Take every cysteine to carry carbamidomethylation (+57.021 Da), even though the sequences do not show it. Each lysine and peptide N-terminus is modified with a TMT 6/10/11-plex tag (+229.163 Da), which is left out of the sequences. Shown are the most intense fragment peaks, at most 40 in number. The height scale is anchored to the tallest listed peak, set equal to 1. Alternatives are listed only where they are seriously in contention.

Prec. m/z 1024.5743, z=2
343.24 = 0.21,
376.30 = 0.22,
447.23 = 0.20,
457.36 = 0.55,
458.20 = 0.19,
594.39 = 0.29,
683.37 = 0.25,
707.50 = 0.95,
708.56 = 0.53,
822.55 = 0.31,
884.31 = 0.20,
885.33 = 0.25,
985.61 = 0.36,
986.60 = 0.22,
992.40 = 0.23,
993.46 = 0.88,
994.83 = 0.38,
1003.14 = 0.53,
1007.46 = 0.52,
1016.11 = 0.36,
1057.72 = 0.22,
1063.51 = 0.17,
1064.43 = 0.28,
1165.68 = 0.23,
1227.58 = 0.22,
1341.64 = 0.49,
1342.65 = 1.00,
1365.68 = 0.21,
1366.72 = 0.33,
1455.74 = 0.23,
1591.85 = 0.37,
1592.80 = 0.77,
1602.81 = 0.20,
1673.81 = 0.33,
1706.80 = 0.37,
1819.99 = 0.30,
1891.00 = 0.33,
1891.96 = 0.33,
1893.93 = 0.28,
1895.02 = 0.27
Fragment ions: 376.30 (y1), 447.23 (y2), 594.39 (y3), 707.50 (y4), 822.55 (y5), 1063.51 (y8), 1365.68 (y11), 1591.85 (y13), 343.24 (b1), 457.36 (b2), 683.37 (b4), 884.31 (b6), 985.61 (b7), 1341.64 (b11), 458.20 (b2 isotope), 708.56 (y4 isotope), 986.60 (b7 isotope)
Candidates, best first:
1. LNPESNTAGLDIFAK (high)
Modified residues: only the fixed ones
Chemical formula: C86[13C]8H152N20[15N]2O28
Calculated monoisotopic mass: 2047.1356 Da
Precursor mass error: -0.7 ppm
Explained intensity: 39%
Bond coverage: 10 of 14
Species: Homo sapiens
Neutral mass: 2047.134 Da
Cleavage: one end was not made by the enzyme
Order taken from the database: P3-E4, S5-N6, A8-L10

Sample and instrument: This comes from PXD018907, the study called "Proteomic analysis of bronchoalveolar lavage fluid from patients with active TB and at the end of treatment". Source species: Homo sapiens. Protein cleavage by trypsin. For these measurements the instrument was Orbitrap Fusion Lumos and fragmentation was done by CID. Fragments were measured at unit resolution, so match them within 0.5 m/z.